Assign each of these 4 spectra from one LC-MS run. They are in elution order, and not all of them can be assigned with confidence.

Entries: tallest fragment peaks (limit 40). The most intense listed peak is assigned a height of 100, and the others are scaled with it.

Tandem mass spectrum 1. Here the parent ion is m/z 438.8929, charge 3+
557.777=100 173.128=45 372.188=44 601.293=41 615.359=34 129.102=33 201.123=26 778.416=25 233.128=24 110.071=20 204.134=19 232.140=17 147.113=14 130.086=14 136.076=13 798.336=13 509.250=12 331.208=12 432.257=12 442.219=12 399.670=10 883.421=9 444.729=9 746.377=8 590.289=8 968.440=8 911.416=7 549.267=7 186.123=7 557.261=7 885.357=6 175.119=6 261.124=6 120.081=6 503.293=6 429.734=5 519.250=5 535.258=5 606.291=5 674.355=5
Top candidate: ISPEDRGENIGK
P(correct): 0.99
Mass error: -0.5 ppm; Taxon: Homo sapiens
Peaks accounted for:
- 557.777: y10²⁺
- 173.128: a2
- 372.188: y10³⁺
- 601.293: y11²⁺
- 129.102: y1-H2O
- 201.123: b2
- 204.134: y2
- 147.113: y1
- 130.086: y1-NH3
- 509.250: y9²⁺
- 444.729: y8²⁺
- 549.267: y10-NH3²⁺
- 186.123: y2-H2O

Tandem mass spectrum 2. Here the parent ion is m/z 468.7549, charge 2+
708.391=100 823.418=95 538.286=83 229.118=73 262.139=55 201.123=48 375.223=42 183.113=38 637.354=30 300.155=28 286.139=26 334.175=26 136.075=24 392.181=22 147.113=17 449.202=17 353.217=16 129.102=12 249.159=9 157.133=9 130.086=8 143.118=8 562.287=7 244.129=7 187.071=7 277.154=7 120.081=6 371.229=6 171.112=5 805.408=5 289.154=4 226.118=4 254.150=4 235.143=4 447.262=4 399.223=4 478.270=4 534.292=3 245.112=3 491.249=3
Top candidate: LDAVYLN(deam)K
P(correct): 0.99
Mass error: -1.2 ppm; Taxon: Homo sapiens
Peaks accounted for:
- 708.391: y6
- 823.418: y7
- 538.286: y4
- 229.118: b2
- 262.139: y2
- 201.123: a2
- 375.223: y3
- 637.354: y5
- 300.155: b3
- 286.139: internal-DAV
- 334.175: internal-AVY
- 136.075: imm Y
- 392.181: internal-YLN(deam)
- 147.113: y1
- 449.202: internal-DAVY
- 129.102: y1-H2O
- 249.159: internal-YL-CO
- 130.086: y1-NH3
- 143.118: internal-AV-CO
- 562.287: b5
- 244.129: y2-H2O
- 187.071: internal-DA
- 277.154: internal-YL
- 371.229: a4
- 171.112: internal-AV
- 805.408: y7-H2O
- 447.262: internal-AVYL
- 399.223: b4
- 534.292: a5
- 245.112: y2-NH3
- 491.249: internal-VYLN(deam)

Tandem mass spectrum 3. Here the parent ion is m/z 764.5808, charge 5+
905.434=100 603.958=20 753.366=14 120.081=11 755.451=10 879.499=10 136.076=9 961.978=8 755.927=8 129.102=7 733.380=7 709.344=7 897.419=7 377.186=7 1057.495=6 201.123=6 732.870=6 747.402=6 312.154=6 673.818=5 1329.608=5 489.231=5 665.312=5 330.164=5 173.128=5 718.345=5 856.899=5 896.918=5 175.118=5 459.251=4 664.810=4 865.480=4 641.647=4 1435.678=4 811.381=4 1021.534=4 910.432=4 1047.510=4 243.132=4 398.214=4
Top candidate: ETYLVHPPQDTTALESLIPSANREPSAFPTNHER at M+1
P(correct): 0.60
Peaks accounted for:
- 905.434: y16²⁺
- 603.958: y16³⁺
- 753.366: y6
- 120.081: imm F
- 136.076: imm Y
- 961.978: y17²⁺
- 897.419: y16-NH3²⁺ M+1
- 377.186: y6²⁺
- 201.123: internal-SL
- 312.154: internal-LES-H2O
- 489.231: b4-H2O
- 330.164: internal-LES
- 173.128: internal-SL-CO
- 718.345: b13-H2O²⁺
- 856.899: y15²⁺
- 896.918: y16-NH3²⁺
- 175.118: y1
- 641.647: y17³⁺
- 1435.678: b13-H2O
- 1047.510: b9-H2O
- 243.132: internal-LE

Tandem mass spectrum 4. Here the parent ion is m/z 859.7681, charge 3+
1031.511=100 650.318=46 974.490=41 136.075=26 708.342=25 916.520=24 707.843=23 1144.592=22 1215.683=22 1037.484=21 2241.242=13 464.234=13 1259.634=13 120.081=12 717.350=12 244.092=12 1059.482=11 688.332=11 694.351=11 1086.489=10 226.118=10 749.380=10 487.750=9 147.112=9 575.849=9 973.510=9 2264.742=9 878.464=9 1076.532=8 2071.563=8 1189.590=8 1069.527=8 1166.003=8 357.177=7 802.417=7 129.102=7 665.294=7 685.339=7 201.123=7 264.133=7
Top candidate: QYGDKIIEELQDLGPQVWSETK at M+1
P(correct): 0.90
Taxon: Homo sapiens
Peaks accounted for:
- 1031.511: y9
- 650.318: y5
- 974.490: y8
- 136.075: imm Y
- 708.342: b12-NH3²⁺
- 707.843: b12-H2O²⁺
- 1144.592: y10
- 464.234: y4
- 1259.634: y11
- 244.092: internal-QD
- 1059.482: b9-NH3
- 688.332: b6-NH3
- 694.351: y12²⁺
- 226.118: internal-PQ
- 749.380: y6
- 487.750: y8²⁺
- 147.112: y1
- 1076.532: b9
- 1189.590: b10
- 357.177: internal-LQD
- 129.102: y1-H2O
- 685.339: y12-H2O²⁺
- 264.133: a2

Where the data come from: The sample material stems from Homo sapiens. Protein cleavage by trypsin. The spectra were recorded with HCD fragmentation.